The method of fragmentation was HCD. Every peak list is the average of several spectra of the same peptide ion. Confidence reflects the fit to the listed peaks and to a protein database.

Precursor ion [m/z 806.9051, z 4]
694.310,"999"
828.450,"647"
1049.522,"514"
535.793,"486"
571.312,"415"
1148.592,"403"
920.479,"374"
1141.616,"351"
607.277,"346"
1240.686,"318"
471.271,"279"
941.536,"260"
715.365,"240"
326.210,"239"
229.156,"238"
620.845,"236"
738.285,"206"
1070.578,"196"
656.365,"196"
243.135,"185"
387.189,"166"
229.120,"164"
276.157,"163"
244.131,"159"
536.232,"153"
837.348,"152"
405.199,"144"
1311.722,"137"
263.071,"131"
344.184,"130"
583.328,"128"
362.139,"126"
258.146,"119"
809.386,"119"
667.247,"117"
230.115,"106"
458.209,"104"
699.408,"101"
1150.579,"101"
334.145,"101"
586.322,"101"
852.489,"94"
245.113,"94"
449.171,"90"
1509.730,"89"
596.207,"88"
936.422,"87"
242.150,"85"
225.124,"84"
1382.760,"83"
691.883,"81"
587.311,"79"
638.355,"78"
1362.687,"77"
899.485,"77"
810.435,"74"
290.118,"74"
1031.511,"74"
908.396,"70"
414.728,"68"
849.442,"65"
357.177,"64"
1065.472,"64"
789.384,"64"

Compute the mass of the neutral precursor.
3223.591 Da = 4 × (m/z − 1.00728).

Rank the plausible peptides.
1) [Acetyl]-SITKDQIIEAVAAM[Oxidation]SVM[Oxidation]DVVELISAMEEK	0.99

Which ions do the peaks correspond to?
694.31 [y6] | 828.45 [b7] | 1049.52 [y9] | 535.79 [b9^2+] | 571.31 [b10^2+] | 1148.59 [y10] | 920.48 [y8] | 1141.62 [b10] | 607.28 [y5] | 1240.69 [b11] | 471.27 [b8^2+] | 941.54 [b8] | 715.37 [b6] | 620.85 [b11^2+] | 1070.58 [b9] | 656.37 [b12^2+] | 243.14 [b2] | 387.19 [y3-H2O] | 229.12 [int(VE)] | 276.16 [y2] | 244.13 [int(KD)] | 405.20 [y3] | 1311.72 [b12] | 263.07 [int(M[Oxidation]D)] | 344.18 [b3] | 362.14 [int(VM[Oxidation]D)] | 258.15 [y2-H2O] | 334.15 [int(M[Oxidation]SV)] | 449.17 [int(SVM[Oxidation]D)] | 1509.73 [y13] | 242.15 [int(QI)] | 225.12 [b2-H2O] | 1382.76 [b13] | 691.88 [b13^2+] | 587.31 [b5] | 1362.69 [y12] | 810.44 [b7-H2O] | 290.12 [int(AAM[Oxidation])] | 1031.51 [y9-H2O] | 414.73 [b7^2+] | 849.44 [b16-H2O^2+] | 357.18 [int(DQI)] | 789.38 [y7-H2O]

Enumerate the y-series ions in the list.
y2, y3, y5, y6, y8, y9, y10, y12 and y13.

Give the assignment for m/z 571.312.
m/z 571.312 = b10^2+; the first 10 residues (SITKDQIIEA), charge 2+.

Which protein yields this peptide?
Large ribosomal subunit protein bL12 (rplL, P0A7K2), residues 2 to 30.

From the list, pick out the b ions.
b2, b3, b5, b6, b7, b8, b9, b10, b11, b12 and b13.